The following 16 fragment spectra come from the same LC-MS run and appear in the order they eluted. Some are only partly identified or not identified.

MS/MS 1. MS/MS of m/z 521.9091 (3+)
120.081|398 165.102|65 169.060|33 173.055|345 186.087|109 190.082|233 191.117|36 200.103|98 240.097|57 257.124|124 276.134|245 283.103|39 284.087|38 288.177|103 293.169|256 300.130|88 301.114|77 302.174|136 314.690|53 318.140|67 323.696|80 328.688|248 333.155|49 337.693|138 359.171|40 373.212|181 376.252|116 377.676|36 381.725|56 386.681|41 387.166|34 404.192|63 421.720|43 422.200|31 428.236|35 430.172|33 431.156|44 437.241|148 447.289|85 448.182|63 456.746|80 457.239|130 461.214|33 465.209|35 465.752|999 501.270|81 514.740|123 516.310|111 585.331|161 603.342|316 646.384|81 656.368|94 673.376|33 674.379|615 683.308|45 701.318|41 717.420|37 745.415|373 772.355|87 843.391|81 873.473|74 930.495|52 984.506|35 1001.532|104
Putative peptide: [+304.2071]-AAS[+79.9663]SAAQGAFQGN
P(correct): 85%
Other candidates: [+304.2071]-AASS[+79.9663]AAQGAFQGN - 10%
Assignments, assuming the first: {"y2 +GN": 190.082, "y3 +Q": 318.140, "y4 +F": 465.209, "b1 +[+304.2071]-A": 376.252, "b2 +A": 447.289, "b4 +S[+79.9663]S": 701.318, "b5 +A": 772.355, "b6 +A": 843.391, "y2-NH3": 173.055, "y3-H2O": 300.130, "y3-NH3": 301.114, "y4-NH3": 448.182, "b3-H3PO4": 516.310, "b4-H3PO4": 603.342, "b4-H2O": 683.308, "b5-H3PO4": 674.379, "b6-H3PO4": 745.415, "b7-H3PO4": 873.473, "b8-H3PO4": 930.495, "b9-H3PO4": 1001.532, "internal QG": 186.087, "internal AQ": 200.103, "internal AQG": 257.124, "internal FQ": 276.134, "internal FQG": 333.155, "internal QGAF": 404.192, "imm F": 120.081}

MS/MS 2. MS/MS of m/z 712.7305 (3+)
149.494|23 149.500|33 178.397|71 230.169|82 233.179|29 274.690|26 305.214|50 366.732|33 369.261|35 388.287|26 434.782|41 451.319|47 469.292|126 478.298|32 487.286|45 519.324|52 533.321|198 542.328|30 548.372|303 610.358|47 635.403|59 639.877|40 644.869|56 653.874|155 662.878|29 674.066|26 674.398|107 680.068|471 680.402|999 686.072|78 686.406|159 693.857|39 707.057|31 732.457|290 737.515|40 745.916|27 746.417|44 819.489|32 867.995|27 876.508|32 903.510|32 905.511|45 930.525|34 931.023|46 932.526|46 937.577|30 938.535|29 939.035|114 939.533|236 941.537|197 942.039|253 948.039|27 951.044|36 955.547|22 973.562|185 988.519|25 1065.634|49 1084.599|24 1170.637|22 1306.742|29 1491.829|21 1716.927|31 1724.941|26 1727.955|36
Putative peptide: [+304.2071]-K[+304.2071]MS[+79.9663]QPGSPSPK[+304.2071]
P(correct): 99%
Assignments: {"y1 +K[+304.2071]": 451.319, "y2 +P": 548.372, "y2^2": 274.690, "y3 +S": 635.403, "y4 +P": 732.457, "y4^2": 366.732, "y5 +S": 819.489, "y6 +G": 876.508, "y7 +P": 973.562, "y7^2": 487.286, "b1 +[+304.2071]-K[+304.2071]": 737.515, "b1^2": 369.261, "b2^2 +M": 434.782, "y7-H2O": 955.547, "y8-NH3": 1084.599, "y9-H3PO4": 1170.637, "b3-H3PO4": 937.577, "b3-H3PO4^2": 469.292, "b4-H3PO4": 1065.634, "b4-H3PO4^2": 533.321, "b6-H3PO4^2": 610.358, "b7-H3PO4": 1306.742, "b7-H3PO4^2": 653.874, "b7-H2O^2": 693.857, "b9-H3PO4^2": 745.916, "p-H3PO4^3": 680.068, "p-NH3^3": 707.057, "intact tag": 305.214, "p-H3PO4^3 13C": 680.402, "b9-H3PO4^2 13C": 746.417}

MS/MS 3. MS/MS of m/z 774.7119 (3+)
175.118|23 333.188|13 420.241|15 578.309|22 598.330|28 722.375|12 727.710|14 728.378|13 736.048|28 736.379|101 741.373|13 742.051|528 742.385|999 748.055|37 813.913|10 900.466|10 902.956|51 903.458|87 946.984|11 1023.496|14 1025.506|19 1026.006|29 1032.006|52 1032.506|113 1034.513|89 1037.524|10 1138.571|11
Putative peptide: [+304.2071]-DSAYQSITHYRPVS[+79.9663]ASR
P(correct): 80%
Assignments: {"y1 +R": 175.118, "y3 +AS": 333.188, "b1 +[+304.2071]-D": 420.241, "b3 +SA": 578.309, "b4 +Y": 741.373, "b11^2": 813.913, "y6-H3PO4": 598.330, "y13-H3PO4^2": 742.385, "b13-NH3^2": 903.458, "p-H3PO4^3": 742.051}

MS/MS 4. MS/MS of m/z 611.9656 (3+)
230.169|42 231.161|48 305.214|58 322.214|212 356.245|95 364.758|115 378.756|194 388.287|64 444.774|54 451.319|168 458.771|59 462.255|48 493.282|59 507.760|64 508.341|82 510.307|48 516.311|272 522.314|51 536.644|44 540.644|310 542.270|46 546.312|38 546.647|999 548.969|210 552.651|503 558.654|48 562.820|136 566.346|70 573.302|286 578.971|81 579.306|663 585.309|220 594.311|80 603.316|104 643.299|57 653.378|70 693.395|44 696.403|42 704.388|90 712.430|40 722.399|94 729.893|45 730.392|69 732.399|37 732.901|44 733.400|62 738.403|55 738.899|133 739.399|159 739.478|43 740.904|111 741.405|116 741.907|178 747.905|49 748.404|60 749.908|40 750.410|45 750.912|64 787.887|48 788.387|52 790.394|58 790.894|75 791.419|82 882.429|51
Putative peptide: [+304.2071]-RIS[+79.9663]IC[+57.0215]S[+79.9663]SDK[+304.2071]
P(correct): 98%
Assignments: {"y1 +K[+304.2071]": 451.319, "y2 +D": 566.346, "y3 +S": 653.378, "b1^2 +[+304.2071]-R": 231.161, "b5^2": 507.760, "y4-H3PO4": 722.399, "y5-H3PO4": 882.429, "b3-H3PO4^2": 322.214, "b4-H3PO4^2": 378.756, "b5-H3PO4^2": 458.771, "b6-H3PO4^2": 542.270, "b8-H3PO4^2": 643.299, "p-H3PO4^3": 579.306, "intact tag": 305.214}

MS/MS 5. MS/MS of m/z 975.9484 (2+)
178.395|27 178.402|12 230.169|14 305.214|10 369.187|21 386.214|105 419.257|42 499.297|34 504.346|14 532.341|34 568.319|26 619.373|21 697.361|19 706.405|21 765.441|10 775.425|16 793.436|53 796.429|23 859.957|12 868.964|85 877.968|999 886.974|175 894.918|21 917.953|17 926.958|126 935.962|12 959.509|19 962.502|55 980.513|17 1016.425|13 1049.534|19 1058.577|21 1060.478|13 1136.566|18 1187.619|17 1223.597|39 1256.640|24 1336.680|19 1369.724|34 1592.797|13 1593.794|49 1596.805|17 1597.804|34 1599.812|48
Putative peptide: [+304.2071]-NISSSPS[+79.9663]VES[+79.9663]LPGGR
P(correct): 50%
Other candidates: [+304.2071]-NISSS[+79.9663]PSVES[+79.9663]LPGGR - 45%
Assignments, assuming the first: {"y4": 386.214, "y5 +L": 499.297, "b1 +[+304.2071]-N": 419.257, "b2 +I": 532.341, "b3 +S": 619.373, "b4 +S": 706.405, "b5 +S": 793.436, "y4-NH3": 369.187, "y6-H3PO4": 568.319, "y7-H3PO4": 697.361, "y8-H3PO4": 796.429, "y10-H3PO4": 1060.478, "b5-H2O": 775.425, "b7-H3PO4": 959.509, "b8-H3PO4": 1058.577, "b9-H3PO4": 1187.619, "a2": 504.346, "a5": 765.441, "p-H3PO4^2": 926.958, "intact tag": 305.214}

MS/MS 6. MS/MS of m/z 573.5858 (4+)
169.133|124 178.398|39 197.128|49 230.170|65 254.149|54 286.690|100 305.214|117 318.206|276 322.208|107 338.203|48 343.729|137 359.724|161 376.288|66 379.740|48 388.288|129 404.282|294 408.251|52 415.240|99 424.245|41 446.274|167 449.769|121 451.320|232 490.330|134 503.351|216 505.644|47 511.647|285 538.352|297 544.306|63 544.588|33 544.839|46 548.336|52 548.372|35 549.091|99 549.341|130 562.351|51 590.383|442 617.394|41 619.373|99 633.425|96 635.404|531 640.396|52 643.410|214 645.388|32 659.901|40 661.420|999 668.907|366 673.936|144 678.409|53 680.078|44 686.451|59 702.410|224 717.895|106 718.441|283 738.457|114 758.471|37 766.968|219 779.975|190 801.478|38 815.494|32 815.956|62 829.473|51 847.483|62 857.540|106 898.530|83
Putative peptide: [+304.2071]-VVSAPVGK[+304.2071]ET[+79.9663]PSK[+304.2071]
P(correct): 99%
Assignments: {"y1 +K[+304.2071]": 451.320, "y2 +S": 538.352, "y3 +P": 635.404, "y3^2": 318.206, "y7^2": 717.895, "y9^2 +PV": 815.956, "y9^3": 544.306, "b1 +[+304.2071]-V": 404.282, "b2 +V": 503.351, "b3 +S": 590.383, "b4 +A": 661.420, "b5 +P": 758.471, "b6 +V": 857.540, "b8^2 +GK[+304.2071]": 673.936, "b9^2 +E": 738.457, "y3-H2O": 617.394, "y4-H3PO4": 718.441, "y4-H3PO4^2": 359.724, "y5-H3PO4": 847.483, "y5-H3PO4^2": 424.245, "y6-H3PO4^2": 640.396, "y7-H3PO4^2": 668.907, "y9-H3PO4^2": 766.968, "b4-H2O": 643.410, "b10-H3PO4^2": 779.975, "a1": 376.288, "a4": 633.425, "p-H3PO4^4": 549.091, "internal PV-CO": 169.133, "internal PV": 197.128, "internal PVG": 254.149, "internal GK[+304.2071]": 490.330, "internal K[+304.2071]E": 562.351, "internal GK[+304.2071]E": 619.373, "internal PVGK[+304.2071]": 686.451, "internal PVGK[+304.2071]E": 815.494, "intact tag": 305.214, "p-H3PO4^4 13C": 549.341}

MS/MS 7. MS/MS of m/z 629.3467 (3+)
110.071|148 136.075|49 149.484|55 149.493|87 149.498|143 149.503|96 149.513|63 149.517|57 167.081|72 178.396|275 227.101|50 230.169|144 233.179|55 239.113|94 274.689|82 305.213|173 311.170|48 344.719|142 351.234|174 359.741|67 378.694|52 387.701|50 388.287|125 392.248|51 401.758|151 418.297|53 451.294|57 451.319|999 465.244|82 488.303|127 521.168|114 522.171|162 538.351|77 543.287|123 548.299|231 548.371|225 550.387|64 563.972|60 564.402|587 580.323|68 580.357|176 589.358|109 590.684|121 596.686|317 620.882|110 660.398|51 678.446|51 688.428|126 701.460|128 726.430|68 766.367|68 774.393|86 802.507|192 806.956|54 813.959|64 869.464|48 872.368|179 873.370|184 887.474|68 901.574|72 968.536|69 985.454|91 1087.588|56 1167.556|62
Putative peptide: [+304.2071]-SSS[+79.9663]PELVTHLK[+304.2071]
P(correct): 80%
Other candidates: [+304.2071]-SS[+79.9663]SPELVTHLK[+304.2071] - 15%
Assignments, assuming the first: {"y1 +K[+304.2071]": 451.319, "y2 +L": 564.402, "y3 +H": 701.460, "y3^2": 351.234, "y4 +T": 802.507, "y4^2": 401.758, "y5 +V": 901.574, "y5^2": 451.294, "y8^2 +PEL": 620.882, "b1 +[+304.2071]-S": 392.248, "b5": 872.368, "b6 +L": 985.454, "b3-H3PO4": 548.299, "b5-H3PO4": 774.393, "b6-H3PO4": 887.474, "b8-H3PO4": 1087.588, "b8-H2O": 1167.556, "p-H3PO4^3": 596.686, "internal PE": 227.101, "internal TH": 239.113, "imm H": 110.071, "intact tag": 305.213, "b5 13C": 873.370}

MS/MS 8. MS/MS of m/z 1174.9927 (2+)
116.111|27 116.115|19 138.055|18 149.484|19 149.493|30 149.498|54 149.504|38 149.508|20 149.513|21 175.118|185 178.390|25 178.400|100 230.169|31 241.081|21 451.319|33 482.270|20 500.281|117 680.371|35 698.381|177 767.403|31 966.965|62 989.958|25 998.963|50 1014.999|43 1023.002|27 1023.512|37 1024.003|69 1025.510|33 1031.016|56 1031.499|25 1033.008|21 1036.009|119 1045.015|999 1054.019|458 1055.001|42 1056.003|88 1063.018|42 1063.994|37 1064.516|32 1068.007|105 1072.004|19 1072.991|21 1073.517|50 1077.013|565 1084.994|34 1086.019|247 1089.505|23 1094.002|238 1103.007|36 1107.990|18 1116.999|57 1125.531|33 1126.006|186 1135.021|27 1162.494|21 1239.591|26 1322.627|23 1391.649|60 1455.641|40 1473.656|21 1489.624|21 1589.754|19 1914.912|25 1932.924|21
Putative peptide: [+304.2071]-M[+15.9949]SC[+57.0215]FSRPS[+79.9663]MS[+79.9663]PTPLDR
P(correct): 55%
Other candidates: [+304.2071]-MSC[+57.0215]FSRPS[+79.9663]M[+15.9949]S[+79.9663]PTPLDR - 25%; [+304.2071]-MSC[+57.0215]FSRPS[+79.9663]M[+15.9949]SPT[+79.9663]PLDR - 5%
Assignments, assuming the first: {"y1 +R": 175.118, "y4 +PLD": 500.281, "y6 +PT": 698.381, "b6": 1089.505, "y4-H2O": 482.270, "y6-H2O": 680.371, "y7-H3PO4": 767.403, "y10-H3PO4": 1162.494, "b6-CH4SO": 1025.510, "p-H3PO4^2": 1126.006}

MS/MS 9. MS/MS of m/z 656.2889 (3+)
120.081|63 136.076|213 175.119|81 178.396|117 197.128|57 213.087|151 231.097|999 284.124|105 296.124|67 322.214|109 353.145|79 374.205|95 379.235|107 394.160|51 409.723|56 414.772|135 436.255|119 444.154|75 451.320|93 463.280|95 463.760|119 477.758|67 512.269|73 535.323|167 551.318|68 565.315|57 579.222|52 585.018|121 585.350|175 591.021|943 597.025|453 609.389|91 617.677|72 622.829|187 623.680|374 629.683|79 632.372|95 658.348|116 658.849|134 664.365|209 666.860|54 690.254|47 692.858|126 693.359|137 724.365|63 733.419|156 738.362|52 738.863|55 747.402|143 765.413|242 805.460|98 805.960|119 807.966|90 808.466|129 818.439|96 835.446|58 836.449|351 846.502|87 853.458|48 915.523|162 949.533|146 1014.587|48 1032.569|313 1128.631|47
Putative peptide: [+304.2071]-MVETALT[+79.9663]PDAC[+57.0215]YPD
P(correct): 99%
Assignments: {"y2 +PD": 231.097, "y3 +Y": 394.160, "b1 +[+304.2071]-M": 436.255, "b2 +V": 535.323, "b3 +E": 664.365, "b4 +T": 765.413, "b5 +A": 836.449, "b6 +L": 949.533, "y2-H2O": 213.087, "b4-H2O": 747.402, "b5-H2O": 818.439, "b7-H3PO4": 1032.569, "internal PDA": 284.124, "internal PDAC[+57.0215]": 444.154, "imm Y": 136.076}

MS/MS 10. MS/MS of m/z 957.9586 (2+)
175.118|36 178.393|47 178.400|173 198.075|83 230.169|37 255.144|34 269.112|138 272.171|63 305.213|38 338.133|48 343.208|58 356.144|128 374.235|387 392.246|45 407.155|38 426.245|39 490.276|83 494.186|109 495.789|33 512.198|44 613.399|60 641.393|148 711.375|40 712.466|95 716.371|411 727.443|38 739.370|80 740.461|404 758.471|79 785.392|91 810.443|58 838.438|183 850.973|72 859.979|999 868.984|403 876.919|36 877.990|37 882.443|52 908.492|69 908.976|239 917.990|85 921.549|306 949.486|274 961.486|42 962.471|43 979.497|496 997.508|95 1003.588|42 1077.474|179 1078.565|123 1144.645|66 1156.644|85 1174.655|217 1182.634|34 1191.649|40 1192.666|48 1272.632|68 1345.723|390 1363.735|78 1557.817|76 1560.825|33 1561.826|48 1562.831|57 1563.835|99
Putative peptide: [+304.2071]-S[+79.9663]PGLVPPS[+79.9663]PEFAPR
P(correct): 99%
Assignments: {"y1 +R": 175.118, "y2 +P": 272.171, "y3 +A": 343.208, "y4 +F": 490.276, "y6 +PE": 716.371, "y9 +PPS[+79.9663]": 1077.474, "b4": 739.370, "b5 +V": 838.438, "y2-NH3": 255.144, "y7-H3PO4": 785.392, "y8-H3PO4": 882.443, "y9-H3PO4": 979.497, "y10-H3PO4": 1078.565, "y11-H3PO4": 1191.649, "y13-H3PO4": 1345.723, "b4-H3PO4": 641.393, "b5-H3PO4": 740.461, "a4": 711.375, "a5": 810.443, "intact tag": 305.213}

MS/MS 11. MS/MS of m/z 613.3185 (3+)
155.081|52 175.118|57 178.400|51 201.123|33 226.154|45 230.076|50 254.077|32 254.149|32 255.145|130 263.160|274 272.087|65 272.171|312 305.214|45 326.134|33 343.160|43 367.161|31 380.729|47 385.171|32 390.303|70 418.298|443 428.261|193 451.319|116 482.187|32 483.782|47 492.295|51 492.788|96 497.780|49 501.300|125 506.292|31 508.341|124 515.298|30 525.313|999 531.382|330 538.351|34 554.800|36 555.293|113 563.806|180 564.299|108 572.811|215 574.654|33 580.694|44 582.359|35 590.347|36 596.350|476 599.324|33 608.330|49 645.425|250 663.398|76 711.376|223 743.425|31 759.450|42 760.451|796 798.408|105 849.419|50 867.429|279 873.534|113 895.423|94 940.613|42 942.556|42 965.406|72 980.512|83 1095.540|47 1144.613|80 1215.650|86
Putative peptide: [+304.2071]-ILNDLS[+79.9663]SDAPGVPR
P(correct): 95%
Assignments: {"y1 +R": 175.118, "y2 +P": 272.171, "y4 +GV": 428.261, "y5 +P": 525.313, "y5^2": 263.160, "y6 +A": 596.350, "y7 +D": 711.376, "y8 +S": 798.408, "y9 +S[+79.9663]": 965.406, "b1 +[+304.2071]-I": 418.298, "b2 +L": 531.382, "b3 +N": 645.425, "b4 +D": 760.451, "b5 +L": 873.534, "y2-NH3": 255.145, "y9-H3PO4": 867.429, "y10-H3PO4": 980.512, "y11-H3PO4": 1095.540, "b4-NH3": 743.425, "b6-H3PO4": 942.556, "b8-H3PO4": 1144.613, "b9-H3PO4": 1215.650, "a1": 390.303, "internal PG": 155.081, "internal ND": 230.076, "internal PGV": 254.149, "internal LND": 343.160, "intact tag": 305.214}

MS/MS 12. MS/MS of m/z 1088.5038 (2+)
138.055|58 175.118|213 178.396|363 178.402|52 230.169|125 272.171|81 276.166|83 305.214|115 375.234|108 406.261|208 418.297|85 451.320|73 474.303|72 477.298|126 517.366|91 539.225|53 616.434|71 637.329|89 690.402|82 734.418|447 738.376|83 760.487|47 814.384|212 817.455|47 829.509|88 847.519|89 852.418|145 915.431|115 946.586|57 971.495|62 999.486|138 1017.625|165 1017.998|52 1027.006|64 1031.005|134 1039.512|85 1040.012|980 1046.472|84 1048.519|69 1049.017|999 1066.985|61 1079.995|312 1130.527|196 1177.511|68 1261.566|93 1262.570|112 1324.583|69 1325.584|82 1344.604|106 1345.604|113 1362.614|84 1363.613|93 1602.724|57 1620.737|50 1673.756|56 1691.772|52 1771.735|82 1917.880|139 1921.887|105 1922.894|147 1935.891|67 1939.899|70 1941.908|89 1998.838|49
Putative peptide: [+304.2071]-TAC[+57.0215]TNFMMTPY[+79.9663]VVTR
P(correct): 80%
Other candidates: [+304.2071]-TAC[+57.0215]TNFMMT[+79.9663]PYVVTR - 20%
Assignments, assuming the first: {"y1 +R": 175.118, "y2 +T": 276.166, "y3 +V": 375.234, "y4 +V": 474.303, "y6 +PY[+79.9663]": 814.384, "y7 +T": 915.431, "y8 +M": 1046.472, "y9 +M": 1177.511, "y10 +F": 1324.583, "b1 +[+304.2071]-T": 406.261, "b2 +A": 477.298, "b3 +C[+57.0215]": 637.329, "b4 +T": 738.376, "b5 +N": 852.418, "b6 +F": 999.486, "b7 +M": 1130.527, "b8 +M": 1261.566, "b9 +T": 1362.614, "b9-H2O": 1344.604, "a6": 971.495, "p-H3PO4^2": 1039.512, "p-NH3^2": 1079.995, "internal PY[+79.9663]VV": 539.225, "intact tag": 305.214, "b8 13C": 1262.570, "y10 13C": 1325.584, "b9-H2O 13C": 1345.604, "b9 13C": 1363.613}

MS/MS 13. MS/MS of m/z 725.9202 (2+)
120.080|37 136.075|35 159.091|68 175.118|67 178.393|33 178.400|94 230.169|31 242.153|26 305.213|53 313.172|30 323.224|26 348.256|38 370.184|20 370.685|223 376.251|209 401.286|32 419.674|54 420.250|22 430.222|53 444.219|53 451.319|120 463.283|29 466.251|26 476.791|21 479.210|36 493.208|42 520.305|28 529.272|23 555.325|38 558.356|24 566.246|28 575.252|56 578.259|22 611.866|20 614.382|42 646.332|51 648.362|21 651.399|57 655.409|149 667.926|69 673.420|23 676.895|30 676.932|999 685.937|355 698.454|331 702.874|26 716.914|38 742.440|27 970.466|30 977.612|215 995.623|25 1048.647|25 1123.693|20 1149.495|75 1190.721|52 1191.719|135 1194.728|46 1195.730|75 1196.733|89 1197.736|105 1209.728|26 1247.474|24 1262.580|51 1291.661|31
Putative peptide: [+304.2071]-APLS[+79.9663]PSLLIR
P(correct): 90%
Assignments: {"y1 +R": 175.118, "y3 +LI": 401.286, "y6 +PSL": 698.454, "b1 +[+304.2071]-A": 376.251, "y9-H3PO4": 977.612, "b4-H3PO4": 655.409, "a1": 348.256, "p-H3PO4^2": 676.932, "p-H2O^2": 716.914, "intact tag": 305.213}

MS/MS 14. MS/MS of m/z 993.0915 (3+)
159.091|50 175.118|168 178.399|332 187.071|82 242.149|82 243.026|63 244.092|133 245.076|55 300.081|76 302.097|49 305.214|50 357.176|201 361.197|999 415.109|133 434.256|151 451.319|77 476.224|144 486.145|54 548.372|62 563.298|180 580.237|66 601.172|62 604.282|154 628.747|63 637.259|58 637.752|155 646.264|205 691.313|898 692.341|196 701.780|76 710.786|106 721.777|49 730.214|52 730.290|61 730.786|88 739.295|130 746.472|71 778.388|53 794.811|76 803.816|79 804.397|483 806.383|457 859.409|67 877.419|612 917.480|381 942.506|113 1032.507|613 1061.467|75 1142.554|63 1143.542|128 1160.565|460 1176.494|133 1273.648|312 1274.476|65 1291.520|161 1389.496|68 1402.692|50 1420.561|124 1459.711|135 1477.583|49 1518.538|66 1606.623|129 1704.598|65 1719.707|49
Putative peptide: [+304.2071]-EEENADS[+79.9663]DDEGELQDLLSQDWR
P(correct): 99%
Assignments: {"y1 +R": 175.118, "y2 +W": 361.197, "y3 +D": 476.224, "y4 +Q": 604.282, "y5 +S": 691.313, "y6 +L": 804.397, "y7 +L": 917.480, "y8 +D": 1032.507, "y9 +Q": 1160.565, "y10 +L": 1273.648, "y11 +E": 1402.692, "y12 +G": 1459.711, "b1 +[+304.2071]-E": 434.256, "b2 +E": 563.298, "b3 +E": 692.341, "b4 +N": 806.383, "b5 +A": 877.419, "b8 +DS[+79.9663]D": 1274.476, "b9 +D": 1389.496, "b10 +E": 1518.538, "b12 +GE": 1704.598, "y9-H2O": 1142.554, "y9-NH3": 1143.542, "b5-H2O": 859.409, "b7-H3PO4": 1061.467, "b8-H3PO4": 1176.494, "b9-H3PO4": 1291.520, "b10-H3PO4": 1420.561, "b11-H3PO4": 1477.583, "b12-H3PO4": 1606.623, "b13-H3PO4": 1719.707, "a4": 778.388, "internal AD": 187.071, "internal LQ": 242.149, "internal EN": 244.092, "internal DE": 245.076, "internal DEG": 302.097, "internal LQD": 357.176, "imm W": 159.091, "intact tag": 305.214}

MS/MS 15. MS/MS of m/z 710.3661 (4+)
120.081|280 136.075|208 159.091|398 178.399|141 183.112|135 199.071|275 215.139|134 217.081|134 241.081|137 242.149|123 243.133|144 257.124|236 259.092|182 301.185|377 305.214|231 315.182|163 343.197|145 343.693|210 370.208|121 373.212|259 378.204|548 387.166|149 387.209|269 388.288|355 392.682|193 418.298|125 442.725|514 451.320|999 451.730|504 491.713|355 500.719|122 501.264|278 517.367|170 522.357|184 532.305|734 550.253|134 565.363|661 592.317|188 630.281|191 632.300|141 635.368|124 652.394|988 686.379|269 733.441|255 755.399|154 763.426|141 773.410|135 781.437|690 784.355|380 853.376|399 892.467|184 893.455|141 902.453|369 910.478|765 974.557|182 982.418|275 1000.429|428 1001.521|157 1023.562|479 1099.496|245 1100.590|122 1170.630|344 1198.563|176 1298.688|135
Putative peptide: [+304.2071]-TGS[+79.9663]PGSEVVTLQQFLEESNK[+304.2071]
P(correct): 95%
Assignments: {"y1 +K[+304.2071]": 451.320, "y2 +N": 565.363, "y3 +S": 652.394, "y4 +E": 781.437, "y5 +E": 910.478, "y6 +L": 1023.562, "y7 +F": 1170.630, "y8 +Q": 1298.688, "b3 +[+304.2071]-TGS[+79.9663]": 630.281, "b5 +PG": 784.355, "b7 +SE": 1000.429, "b8 +V": 1099.496, "b9 +V": 1198.563, "y3-NH3": 635.368, "y4-H2O": 763.426, "y5-H2O": 892.467, "y5-NH3": 893.455, "b3-H3PO4": 532.305, "b5-H3PO4": 686.379, "b6-H3PO4": 773.410, "b6-H2O": 853.376, "b7-H3PO4": 902.453, "b7-H2O": 982.418, "b8-H3PO4": 1001.521, "b9-H3PO4": 1100.590, "internal SE-H2O": 199.071, "internal TL": 215.139, "internal SE": 217.081, "internal EE-H2O": 241.081, "internal LQ": 242.149, "internal LE": 243.133, "internal QQ": 257.124, "internal EE": 259.092, "internal TLQ": 343.197, "internal LQQ": 370.208, "imm F": 120.081, "intact tag": 305.214}

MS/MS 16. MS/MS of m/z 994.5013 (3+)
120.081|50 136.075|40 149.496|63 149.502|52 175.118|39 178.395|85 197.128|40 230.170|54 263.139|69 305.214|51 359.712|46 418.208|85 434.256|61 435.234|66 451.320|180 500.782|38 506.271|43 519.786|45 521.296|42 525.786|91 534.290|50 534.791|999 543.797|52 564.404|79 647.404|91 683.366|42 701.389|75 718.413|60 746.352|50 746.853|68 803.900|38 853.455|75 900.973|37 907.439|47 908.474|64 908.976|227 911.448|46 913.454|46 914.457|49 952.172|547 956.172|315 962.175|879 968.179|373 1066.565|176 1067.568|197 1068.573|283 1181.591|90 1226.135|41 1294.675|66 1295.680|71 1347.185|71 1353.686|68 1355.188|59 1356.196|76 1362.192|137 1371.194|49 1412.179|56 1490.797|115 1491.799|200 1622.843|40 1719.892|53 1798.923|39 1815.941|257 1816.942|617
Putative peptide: [+304.2071]-EGARPPSS[+79.9663]PPMPVIDNVFSLAPYR
P(correct): 85%
Other candidates: [+304.2071]-EGARPPS[+79.9663]SPPMPVIDNVFSLAPYR - 5%
Assignments, assuming the first: {"y1 +R": 175.118, "y3 +PY": 435.234, "y4 +A": 506.271, "y7 +FSL": 853.455, "y9 +NV": 1066.565, "y10 +D": 1181.591, "y11 +I": 1294.675, "y13 +PV": 1490.797, "y16 +PPM": 1815.941, "y16^2": 908.474, "b1 +[+304.2071]-E": 434.256, "b4 +GAR": 718.413, "b4^2": 359.712, "b11^2": 746.352, "y3-NH3": 418.208, "y16-NH3": 1798.923, "b4-NH3": 701.389, "b8-H3PO4": 1068.573, "b8-H3PO4^2": 534.791, "imm F": 120.081, "imm Y": 136.075, "intact tag": 305.214, "b11^2 13C": 746.853, "y9 13C": 1067.568, "y11 13C": 1295.680, "y13 13C": 1491.799}

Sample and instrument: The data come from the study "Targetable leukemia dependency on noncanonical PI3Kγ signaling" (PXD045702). Sample from Homo sapiens. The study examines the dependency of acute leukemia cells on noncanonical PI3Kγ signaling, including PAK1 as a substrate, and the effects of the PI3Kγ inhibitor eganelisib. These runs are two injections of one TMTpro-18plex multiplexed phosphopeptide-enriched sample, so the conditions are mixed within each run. Recorded for this sample: extract: phosphopeptide enrichment (Fe-NTA). The digestion used trypsin. Recorded with HCD fragmentation (instrument: Orbitrap Fusion Lumos).